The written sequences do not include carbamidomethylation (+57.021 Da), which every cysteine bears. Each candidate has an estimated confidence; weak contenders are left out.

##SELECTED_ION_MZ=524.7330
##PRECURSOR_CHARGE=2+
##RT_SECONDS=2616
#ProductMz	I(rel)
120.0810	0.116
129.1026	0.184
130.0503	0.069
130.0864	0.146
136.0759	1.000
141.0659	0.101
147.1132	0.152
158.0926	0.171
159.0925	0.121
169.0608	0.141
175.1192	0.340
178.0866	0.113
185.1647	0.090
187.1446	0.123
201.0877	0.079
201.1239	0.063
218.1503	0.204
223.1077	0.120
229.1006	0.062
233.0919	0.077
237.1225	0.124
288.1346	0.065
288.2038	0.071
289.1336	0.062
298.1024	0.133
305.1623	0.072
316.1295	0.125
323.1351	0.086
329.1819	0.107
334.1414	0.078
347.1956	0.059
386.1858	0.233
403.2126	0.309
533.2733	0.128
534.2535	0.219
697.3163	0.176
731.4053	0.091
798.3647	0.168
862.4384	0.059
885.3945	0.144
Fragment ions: 136.0759 = Y immonium, 158.0926 = y1-NH3, 175.1192 = y1, 223.1077 = a2, 229.1006 = internal MP, 233.0919 = b2-H2O, 289.1336 = y2-NH3, 334.1414 = b3-H2O, 386.1858 = y3-NH3, 403.2126 = y3, 534.2535 = y4, 697.3163 = y5, 798.3647 = y6, 885.3945 = y7
Call: YSTYMPMR 0.99
Modified residues: none | Elemental formula: C46H69N11O13S2 | Monoisotopic mass: 1047.4518 Da | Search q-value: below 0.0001 | Protein: ATP-dependent zinc metalloprotease FtsH (ftsH, B4F2B3) | Protein's organism: Proteus mirabilis

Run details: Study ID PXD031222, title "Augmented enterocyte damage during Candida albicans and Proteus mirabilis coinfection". Species in the dataset: Candida albicans and Proteus mirabilis HI4320. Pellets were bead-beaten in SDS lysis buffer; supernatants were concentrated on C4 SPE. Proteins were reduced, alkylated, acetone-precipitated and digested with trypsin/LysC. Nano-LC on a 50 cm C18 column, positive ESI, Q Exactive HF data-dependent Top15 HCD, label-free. Experimental condition: strain: HI4320; medium: KBM cell culture medium; treatment: none (unconditioned medium); time: 5 h. Protease for the digest: trypsin. The experiment used Q Exactive HF as its mass spectrometer.